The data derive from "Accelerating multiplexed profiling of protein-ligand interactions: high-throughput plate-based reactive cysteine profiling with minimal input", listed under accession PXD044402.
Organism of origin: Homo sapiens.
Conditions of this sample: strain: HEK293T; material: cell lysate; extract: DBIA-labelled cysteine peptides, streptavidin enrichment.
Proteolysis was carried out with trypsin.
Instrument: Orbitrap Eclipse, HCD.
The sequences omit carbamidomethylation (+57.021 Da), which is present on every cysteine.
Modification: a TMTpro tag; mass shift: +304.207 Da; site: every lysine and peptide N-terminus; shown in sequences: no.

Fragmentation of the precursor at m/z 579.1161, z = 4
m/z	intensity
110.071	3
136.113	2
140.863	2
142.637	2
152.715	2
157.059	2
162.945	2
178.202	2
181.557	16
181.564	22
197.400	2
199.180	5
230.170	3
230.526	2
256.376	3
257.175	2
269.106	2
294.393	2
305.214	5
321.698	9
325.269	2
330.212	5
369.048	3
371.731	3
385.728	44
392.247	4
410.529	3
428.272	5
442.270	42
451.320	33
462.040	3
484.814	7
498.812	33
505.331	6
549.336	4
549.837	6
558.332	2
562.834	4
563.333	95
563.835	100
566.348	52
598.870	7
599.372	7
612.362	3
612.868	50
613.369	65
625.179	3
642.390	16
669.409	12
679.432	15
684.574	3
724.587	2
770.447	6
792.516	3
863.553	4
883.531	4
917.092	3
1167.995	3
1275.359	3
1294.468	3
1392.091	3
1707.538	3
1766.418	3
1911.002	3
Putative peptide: SLHQLLEVLLALLDK - 99%
Chemical formula: C95[13C]14H187N21[15N]4O28
Calculated monoisotopic mass: 2312.4328 Da
Error: +1.1 ppm
Explained intensity: 78%
Backbone bonds with an ion: 14 of 14
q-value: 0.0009
Protein's organism: Homo sapiens
Measured neutral mass: 2312.435 Da
Peak assignments: {"563.84": "b_7(2+) 13C", "563.33": "b_7(2+)", "613.37": "b_8(2+) 13C", "566.35": "y_2", "612.87": "b_8(2+)", "385.73": "b_4(2+)", "442.27": "b_5(2+)", "498.81": "b_6(2+)", "451.32": "y_1", "642.39": "b_3", "679.43": "y_3", "669.41": "b_9(2+)", "321.70": "b_3(2+)", "505.33": "b_2", "770.45": "b_4", "305.21": "intact tag", "863.55": "y_5", "883.53": "b_5", "392.25": "b_1", "792.52": "y_4", "110.07": "immonium H"}